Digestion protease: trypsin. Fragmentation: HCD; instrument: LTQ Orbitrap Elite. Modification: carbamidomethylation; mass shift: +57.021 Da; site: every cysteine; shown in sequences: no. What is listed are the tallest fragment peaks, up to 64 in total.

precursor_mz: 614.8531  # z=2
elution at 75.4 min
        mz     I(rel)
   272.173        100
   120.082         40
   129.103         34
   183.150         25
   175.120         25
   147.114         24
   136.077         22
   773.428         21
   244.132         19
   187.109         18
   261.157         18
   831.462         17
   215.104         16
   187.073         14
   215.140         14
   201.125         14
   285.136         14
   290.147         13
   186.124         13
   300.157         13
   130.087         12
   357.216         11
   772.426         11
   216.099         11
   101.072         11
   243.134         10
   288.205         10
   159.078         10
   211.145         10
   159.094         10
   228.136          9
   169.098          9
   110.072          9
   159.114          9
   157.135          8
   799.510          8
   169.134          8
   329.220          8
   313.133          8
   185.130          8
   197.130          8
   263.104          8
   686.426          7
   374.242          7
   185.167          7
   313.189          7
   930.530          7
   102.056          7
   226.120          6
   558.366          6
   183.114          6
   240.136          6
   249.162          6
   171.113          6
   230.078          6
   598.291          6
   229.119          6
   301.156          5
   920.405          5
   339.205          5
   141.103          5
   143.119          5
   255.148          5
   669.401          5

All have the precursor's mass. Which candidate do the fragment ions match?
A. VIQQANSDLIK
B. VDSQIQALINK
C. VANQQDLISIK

Selected: B, VDSQIQALINK. Tally of matched b and y ions: 1 for A, 7 for B and 2 for C.

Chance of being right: 0.99
Ion assignments:
y1: 147.11
y2: 261.16
y3: 374.24
y5: 558.37
y6: 686.43
y7: 799.51
b2: 215.10
y1-H2O: 129.10
y1-NH3: 130.09
y2-NH3: 244.13
y3-NH3: 357.22
y6-NH3: 669.40
a2: 187.11
imm Q: 101.07